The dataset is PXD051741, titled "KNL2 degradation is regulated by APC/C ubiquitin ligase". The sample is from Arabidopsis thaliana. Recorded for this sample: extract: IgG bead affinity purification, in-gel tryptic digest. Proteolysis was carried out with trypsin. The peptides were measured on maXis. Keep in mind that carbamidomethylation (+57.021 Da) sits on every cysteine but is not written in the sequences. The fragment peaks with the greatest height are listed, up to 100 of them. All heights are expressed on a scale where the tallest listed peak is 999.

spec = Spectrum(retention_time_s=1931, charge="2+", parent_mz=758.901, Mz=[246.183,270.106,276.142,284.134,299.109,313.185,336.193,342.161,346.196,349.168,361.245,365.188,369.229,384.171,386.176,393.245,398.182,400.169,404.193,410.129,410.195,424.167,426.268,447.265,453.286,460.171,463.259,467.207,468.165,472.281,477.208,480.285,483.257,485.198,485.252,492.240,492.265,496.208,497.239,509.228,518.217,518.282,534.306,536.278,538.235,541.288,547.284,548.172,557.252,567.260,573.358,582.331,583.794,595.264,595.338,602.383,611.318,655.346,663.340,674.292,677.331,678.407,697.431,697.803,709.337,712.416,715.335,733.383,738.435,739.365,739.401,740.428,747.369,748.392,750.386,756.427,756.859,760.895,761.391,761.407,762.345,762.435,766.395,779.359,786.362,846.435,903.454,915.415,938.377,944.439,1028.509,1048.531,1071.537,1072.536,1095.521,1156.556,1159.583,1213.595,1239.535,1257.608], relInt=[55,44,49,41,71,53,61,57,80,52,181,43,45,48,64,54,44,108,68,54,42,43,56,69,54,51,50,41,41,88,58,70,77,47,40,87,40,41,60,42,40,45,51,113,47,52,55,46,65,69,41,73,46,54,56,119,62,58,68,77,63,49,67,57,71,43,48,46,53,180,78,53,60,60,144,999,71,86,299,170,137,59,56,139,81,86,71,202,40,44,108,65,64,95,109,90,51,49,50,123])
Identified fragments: 915.415 -> b8, 361.245 -> y3, 750.386 -> precursor-NH3++, 1257.608 -> b11, 602.383 -> y5, 1028.509 -> b9, 1156.556 -> b10, 472.281 -> y4-NH3, 786.362 -> b7, 386.176 -> b3, 677.331 -> b12-NH3++, 349.168 -> b6-H2O++, 715.335 -> b6
Potential peptides:
* NRDESLAEIQTLK - very high
Modifications: none
Elemental formula: C63H109N19O24
Theoretical neutral mass: 1515.7893 Da
Matched intensity: 17%
Cleavages seen: 7 of 12
Probable second peptide in the scan: DSAGNPAGGELVSADR/2 at m/z 758.35, with 547.284 -> y5, 846.435 -> y8, 903.454 -> y9, 1071.537 -> y11